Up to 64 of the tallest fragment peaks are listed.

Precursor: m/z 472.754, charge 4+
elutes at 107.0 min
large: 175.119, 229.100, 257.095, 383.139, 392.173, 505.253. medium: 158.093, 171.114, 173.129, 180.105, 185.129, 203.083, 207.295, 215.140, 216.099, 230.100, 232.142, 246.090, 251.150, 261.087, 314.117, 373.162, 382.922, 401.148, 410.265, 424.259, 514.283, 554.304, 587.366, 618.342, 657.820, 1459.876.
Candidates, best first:
1) LHVQK(+57.02)ALMEYLLC(+57.02)GR (moderate, 65%)
2) (+57.02)-LHVQKALMEYLLC(+57.02)GR (very weak, 5%)
Neutral mass: 1886.987 Da
Ions assigned, assuming the first: 505.253 = y4 | 392.173 = y3 | 175.119 = y1 | 251.150 = b2 | 232.142 = y2 | 554.304 = b9++ | 158.093 = y1-NH3 | 424.259 = b7++ | 618.342 = y5

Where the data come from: Sample: Cupriavidus metallidurans CH34. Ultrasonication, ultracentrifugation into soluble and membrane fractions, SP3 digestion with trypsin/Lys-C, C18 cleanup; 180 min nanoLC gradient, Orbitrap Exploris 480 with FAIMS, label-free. Protease used: trypsin. These are HCD spectra acquired on Orbitrap Exploris 480.